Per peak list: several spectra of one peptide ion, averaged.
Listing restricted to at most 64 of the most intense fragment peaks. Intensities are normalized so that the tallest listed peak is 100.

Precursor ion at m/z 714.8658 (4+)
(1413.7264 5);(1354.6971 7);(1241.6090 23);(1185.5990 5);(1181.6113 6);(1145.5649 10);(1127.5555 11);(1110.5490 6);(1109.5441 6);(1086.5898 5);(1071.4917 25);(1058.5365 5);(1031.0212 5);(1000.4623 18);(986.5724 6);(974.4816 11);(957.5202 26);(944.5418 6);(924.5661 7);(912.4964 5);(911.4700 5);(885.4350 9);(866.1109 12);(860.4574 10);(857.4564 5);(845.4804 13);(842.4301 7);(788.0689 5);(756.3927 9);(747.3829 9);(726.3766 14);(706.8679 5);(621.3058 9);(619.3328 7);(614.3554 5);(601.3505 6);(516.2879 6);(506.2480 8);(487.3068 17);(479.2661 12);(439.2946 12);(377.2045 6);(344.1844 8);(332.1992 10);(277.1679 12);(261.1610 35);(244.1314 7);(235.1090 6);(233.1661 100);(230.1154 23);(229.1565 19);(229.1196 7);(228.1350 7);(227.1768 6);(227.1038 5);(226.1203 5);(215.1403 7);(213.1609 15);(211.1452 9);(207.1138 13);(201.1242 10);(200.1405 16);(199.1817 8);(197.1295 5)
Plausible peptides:
- FIAYTSLLHANSSPLGLADEHIETEK | 99%
Modifications: none
Calculated monoisotopic mass: 2855.4341 Da
Order not fixed by the main ion series: F1-I2, T5-L7, H9-S13, G16-L17, T24-K26
Matched peaks:
* 199.1817 = internal LL-CO
* 201.1242 = internal SL
* 207.1138 = internal AY-CO
* 211.1452 = internal PL
* 227.1768 = internal LL
* 233.1661 = a2
* 235.1090 = internal AY
* 261.1610 = b2
* 332.1992 = b3
* 344.1844 = internal IET
* 377.2045 = y3
* 506.2480 = y4
* 619.3328 = y5
* 621.3058 = y11 2+
* 726.3766 = y13 2+
* 756.3927 = y6
* 788.0689 = y22 3+
* 842.4301 = y23 3+
* 866.1109 = y24 3+
* 885.4350 = y7
* 974.4816 = y18 2+
* 1000.4623 = y8
* 1031.0212 = y19 2+
* 1071.4917 = y9
* 1181.6113 = y22 2+
* 1241.6090 = y11
* 1354.6971 = y12

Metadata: This one is from Escherichia coli. Note that fragmentation was by HCD.